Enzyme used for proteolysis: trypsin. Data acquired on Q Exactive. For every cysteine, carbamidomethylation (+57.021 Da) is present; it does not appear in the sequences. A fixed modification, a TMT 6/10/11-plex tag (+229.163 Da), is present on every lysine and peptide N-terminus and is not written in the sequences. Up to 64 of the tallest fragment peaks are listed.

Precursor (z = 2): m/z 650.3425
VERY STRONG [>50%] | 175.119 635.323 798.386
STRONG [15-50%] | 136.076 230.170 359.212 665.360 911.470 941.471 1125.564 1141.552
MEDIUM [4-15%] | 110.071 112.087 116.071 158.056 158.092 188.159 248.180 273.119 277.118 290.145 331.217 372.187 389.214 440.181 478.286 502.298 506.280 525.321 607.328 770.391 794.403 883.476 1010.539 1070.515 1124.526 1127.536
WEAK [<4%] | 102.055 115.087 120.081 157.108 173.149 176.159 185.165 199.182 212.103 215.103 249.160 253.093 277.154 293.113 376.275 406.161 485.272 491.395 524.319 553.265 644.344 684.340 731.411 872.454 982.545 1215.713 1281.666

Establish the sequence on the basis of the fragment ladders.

From precursor m/z 650.3425 and charge 2+, the neutral mass comes to 1298.670 Da.

y series read C-terminus first; origin at water plus a proton (19.018):
y1 175.119: +156.101 = R
y2 290.145: +115.026 = D
y3 389.214: +99.069 = V
y4 502.298: +113.084 = L/I
y5 665.360: +163.062 = Y
y6 794.403: +129.043 = E
y7 941.471: +147.068 = F
Last y ion to whole peptide (MH+): 358.21 = E with the terminal +229.16

From a start of one proton (1.007), the b ions read from the N-terminal end:
b1 359.212: +358.205 = E with the terminal +229.16
b2 506.280: +147.068 = F
b3 635.323: +129.043 = E
b4 798.386: +163.063 = Y
b5 911.470: +113.084 = L/I
b6 1010.539: +99.069 = V
b7 1125.564: +115.025 = D
MH+ - H2O - last b ion: 156.10 = R

The peptide that matches is EFEYLVDR, with a calculated mass of 1298.671 Da. The mass differences alone cannot distinguish L from I.

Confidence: 99%
What each peak is:
m/z 102.055: imm(E)
m/z 112.087: imm(R-NH3)
m/z 120.081: imm(F)
m/z 136.076: imm(Y)
m/z 157.108: y1-H2O+
m/z 158.092: y1-NH3+
m/z 175.119: y1+
m/z 215.103: internal-VD
m/z 230.170: cleaved tag
m/z 249.160: internal-YL-CO
m/z 273.119: y2-NH3+
m/z 277.118: internal-FE
m/z 277.154: internal-YL
m/z 290.145: y2+
m/z 293.113: internal-EY
m/z 331.217: a1+
m/z 359.212: b1+
m/z 372.187: y3-NH3+
m/z 389.214: y3+
m/z 440.181: internal-FEY
m/z 478.286: a2+
m/z 485.272: y4-NH3+
m/z 502.298: y4+
m/z 506.280: b2+
m/z 553.265: internal-FEYL
m/z 607.328: a3+
m/z 635.323: b3+
m/z 665.360: y5+
m/z 770.391: a4+
m/z 794.403: y6+
m/z 798.386: b4+
m/z 883.476: a5+
m/z 911.470: b5+
m/z 941.471: y7+
m/z 982.545: a6+
m/z 1010.539: b6+
m/z 1125.564: b7+